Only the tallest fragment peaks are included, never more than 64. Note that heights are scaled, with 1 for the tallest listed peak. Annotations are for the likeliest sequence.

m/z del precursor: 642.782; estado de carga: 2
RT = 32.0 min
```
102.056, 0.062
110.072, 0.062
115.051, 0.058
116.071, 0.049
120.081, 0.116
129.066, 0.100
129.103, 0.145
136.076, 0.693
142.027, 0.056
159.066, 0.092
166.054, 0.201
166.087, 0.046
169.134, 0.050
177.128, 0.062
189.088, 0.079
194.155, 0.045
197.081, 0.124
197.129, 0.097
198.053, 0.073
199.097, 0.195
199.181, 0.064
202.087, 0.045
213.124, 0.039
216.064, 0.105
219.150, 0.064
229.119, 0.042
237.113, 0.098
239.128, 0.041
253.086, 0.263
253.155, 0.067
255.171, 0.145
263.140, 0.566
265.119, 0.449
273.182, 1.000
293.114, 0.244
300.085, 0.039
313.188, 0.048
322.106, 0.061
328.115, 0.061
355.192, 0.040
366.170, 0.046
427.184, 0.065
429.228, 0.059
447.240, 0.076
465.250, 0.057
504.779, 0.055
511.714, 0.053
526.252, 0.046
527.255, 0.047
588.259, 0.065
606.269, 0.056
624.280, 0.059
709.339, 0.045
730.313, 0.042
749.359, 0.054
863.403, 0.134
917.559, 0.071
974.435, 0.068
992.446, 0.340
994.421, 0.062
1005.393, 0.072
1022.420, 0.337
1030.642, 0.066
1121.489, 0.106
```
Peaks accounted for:
| m/z | ion |
|---|---|
| 102.06 | imm. E |
| 120.08 | imm. F |
| 136.08 | imm. Y |
| 166.09 | y1 |
| 263.14 | y2 |
| 265.12 | a2 |
| 293.11 | b2 |
| 511.71 | b8 2+ |
| 749.36 | y6 |
| 863.40 | y7 |
| 974.44 | y8-H2O |
| 992.45 | y8 |
| 994.42 | a8 |
| 1005.39 | b8-NH3 |
| 1022.42 | b8 |
| 1121.49 | y9 |
Putative peptide: YEENSRENPF [99%]
Modifications: none
Backbone bonds with an ion: 6 of 9
Protein's organism: Mus musculus
Precursor neutral mass: 1283.549 Da
Order taken from the database: S5-N8

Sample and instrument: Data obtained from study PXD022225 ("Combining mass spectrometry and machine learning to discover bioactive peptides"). The sample comes from Mus musculus. No enzymatic digestion preceded the measurement of these peptides. Fragmentation by HCD.